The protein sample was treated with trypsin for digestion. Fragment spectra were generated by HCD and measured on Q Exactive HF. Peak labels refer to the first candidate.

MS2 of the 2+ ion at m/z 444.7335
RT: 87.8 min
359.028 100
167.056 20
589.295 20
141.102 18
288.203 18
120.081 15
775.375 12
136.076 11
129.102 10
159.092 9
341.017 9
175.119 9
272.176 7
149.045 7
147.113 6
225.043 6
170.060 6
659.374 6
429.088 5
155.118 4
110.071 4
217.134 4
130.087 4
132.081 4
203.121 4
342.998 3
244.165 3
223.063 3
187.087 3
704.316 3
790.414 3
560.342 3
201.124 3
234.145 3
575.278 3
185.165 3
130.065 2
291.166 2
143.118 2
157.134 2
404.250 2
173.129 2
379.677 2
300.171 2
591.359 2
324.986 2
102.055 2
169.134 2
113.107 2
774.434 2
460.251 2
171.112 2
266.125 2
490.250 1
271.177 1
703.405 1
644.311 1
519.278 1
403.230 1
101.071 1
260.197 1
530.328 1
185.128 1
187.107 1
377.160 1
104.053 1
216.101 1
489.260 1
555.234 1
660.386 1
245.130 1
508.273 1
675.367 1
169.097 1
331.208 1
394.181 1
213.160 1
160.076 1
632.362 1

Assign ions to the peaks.
102.06 imm E
159.09 imm W
175.12 y1+
271.18 y2-NH3+
272.18 a2+
288.20 y2+
300.17 b2+
379.68 y6-NH3++
403.23 y3+
589.30 y5+
775.38 y6+

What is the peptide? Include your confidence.
IWGEDLR
Confidence: very strong, 98%
Likely co-fragmented peptide: QHQLYVGVLGSK (3+), giving y1+ 147.11, y2+ 234.15, b2+ 266.13, y3+ 291.17, b3+ 394.18, y4+ 404.25, y6+ 560.34